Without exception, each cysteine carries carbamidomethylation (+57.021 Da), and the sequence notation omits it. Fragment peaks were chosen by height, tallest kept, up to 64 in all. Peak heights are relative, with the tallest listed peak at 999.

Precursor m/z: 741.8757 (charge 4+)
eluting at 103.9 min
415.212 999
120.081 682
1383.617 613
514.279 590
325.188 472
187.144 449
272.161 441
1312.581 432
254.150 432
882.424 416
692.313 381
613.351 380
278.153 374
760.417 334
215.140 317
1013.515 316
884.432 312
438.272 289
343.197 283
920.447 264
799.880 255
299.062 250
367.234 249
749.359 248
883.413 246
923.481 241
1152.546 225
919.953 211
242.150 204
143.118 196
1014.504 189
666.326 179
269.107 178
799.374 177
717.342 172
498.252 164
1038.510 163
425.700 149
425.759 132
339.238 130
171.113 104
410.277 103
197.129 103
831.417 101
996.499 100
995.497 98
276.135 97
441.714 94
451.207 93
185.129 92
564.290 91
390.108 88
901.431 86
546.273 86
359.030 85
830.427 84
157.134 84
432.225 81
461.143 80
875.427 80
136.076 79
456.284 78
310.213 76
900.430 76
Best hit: VGFQSFFSLIAGLTIACNDYFVVHMK (99%)
Elemental formula: C139H206N32O36S2
Theoretical neutral mass: 2963.4714 Da
Precursor error: +0.8 ppm
Share of listed intensity explained: 73%
Protein: Protein S100-A10 (S100A10, P60903)
Measured neutral mass: 2963.474 Da
Order taken from the database: V1-Q4, S5-F6, F7-S8, G12-L13, T14-I15, M25-K26
Assignments:
y2 +MK 278.15
y3 +H 415.21
y4 +V 514.28
y5 +V 613.35
y6 +F 760.42
y7 +Y 923.48
y8 +D 1038.51
y9 +N 1152.55
y10 +C 1312.58
y11 +A 1383.62
y11^2 692.31
y13^2 +TI 799.37
y15^2 +GL 884.43
y16^2 +A 919.95
b4 432.23
b6 +SF 666.33
b8 +FS 900.43
b9 +L 1013.52
y15-18^2 875.43
b9-18 995.50
int(GL-28) 143.12
int(IA-28) 157.13
int(GL) 171.11
int(IA) 185.13
int(LT-28) 187.14
int(LT-18) 197.13
int(LT) 215.14
int(IAG) 242.15
int(GLT-18) 254.15
int(HM) 269.11
int(GLT) 272.16
int(FQ) 276.14
int(AGLT) 343.20
int(CND) 390.11
int(ACND) 461.14
immonium F 120.08
immonium Y 136.08
y13^2 M+1 799.88
b8 M+1 901.43
y16^2 M+1 920.45
b9-18 M+1 996.50

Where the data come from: The biological source of the sample is Homo sapiens. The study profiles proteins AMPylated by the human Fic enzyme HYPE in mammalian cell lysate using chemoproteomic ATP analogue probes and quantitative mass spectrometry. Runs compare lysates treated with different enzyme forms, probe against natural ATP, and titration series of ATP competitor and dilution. Sample details: method: LC-MS/MS Q Exactive. enzyme=trypsin. Fragmented using HCD.